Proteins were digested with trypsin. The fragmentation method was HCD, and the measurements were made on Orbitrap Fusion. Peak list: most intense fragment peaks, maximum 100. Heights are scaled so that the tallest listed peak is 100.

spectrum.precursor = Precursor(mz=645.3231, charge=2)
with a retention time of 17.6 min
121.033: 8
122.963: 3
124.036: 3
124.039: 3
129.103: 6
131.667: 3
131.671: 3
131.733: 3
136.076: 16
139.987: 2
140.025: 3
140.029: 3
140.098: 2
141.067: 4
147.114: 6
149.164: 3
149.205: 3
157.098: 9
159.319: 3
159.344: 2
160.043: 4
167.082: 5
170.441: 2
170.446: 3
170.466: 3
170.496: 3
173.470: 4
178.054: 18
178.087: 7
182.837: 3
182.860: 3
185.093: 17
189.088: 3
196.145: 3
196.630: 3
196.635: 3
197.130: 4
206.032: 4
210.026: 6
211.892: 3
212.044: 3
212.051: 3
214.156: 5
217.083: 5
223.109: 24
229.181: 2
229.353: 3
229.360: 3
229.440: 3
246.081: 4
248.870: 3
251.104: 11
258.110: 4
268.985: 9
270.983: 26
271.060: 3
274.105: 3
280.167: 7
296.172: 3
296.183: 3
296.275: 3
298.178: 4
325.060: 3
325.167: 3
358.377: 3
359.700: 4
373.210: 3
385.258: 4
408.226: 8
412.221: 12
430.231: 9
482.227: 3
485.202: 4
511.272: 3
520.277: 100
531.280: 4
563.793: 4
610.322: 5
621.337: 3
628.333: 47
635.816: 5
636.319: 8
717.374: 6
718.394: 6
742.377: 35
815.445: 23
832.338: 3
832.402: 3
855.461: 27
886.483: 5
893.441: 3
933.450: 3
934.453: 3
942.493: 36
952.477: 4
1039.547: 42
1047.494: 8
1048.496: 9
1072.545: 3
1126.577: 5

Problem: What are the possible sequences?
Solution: YSPSINPTGPEK (almost certain, 99%)

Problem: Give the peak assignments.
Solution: 129.103 is y1-H2O, 136.076 is immonium Y, 147.114 is y1, 157.098 is int SP-CO, 167.082 is int SP-H2O, 185.093 is int SP, 223.109 is a2, 251.104 is b2, 280.167 is int PSI-H2O, 298.178 is int PSI, 373.210 is y3, 412.221 is y4-H2O, 430.231 is y4, 482.227 is int PTGPE, 511.272 is y10-H2O(2+), 520.277 is y10(2+), 531.280 is y5, 563.793 is y11(2+), 610.322 is y6-H2O, 628.333 is y6, 636.319 is precursor-H2O(2+), 742.377 is y7, 855.461 is y8, 942.493 is y9, 1039.547 is y10, 1126.577 is y11

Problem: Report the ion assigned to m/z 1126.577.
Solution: m/z 1126.577 is due to y11, that is, the last 11 residues (SPSINPTGPEK), charge 1+.

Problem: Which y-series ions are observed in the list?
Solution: y1, y3, y4, y5, y6, y7, y8, y9, y10 and y11.

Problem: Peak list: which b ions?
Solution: b2.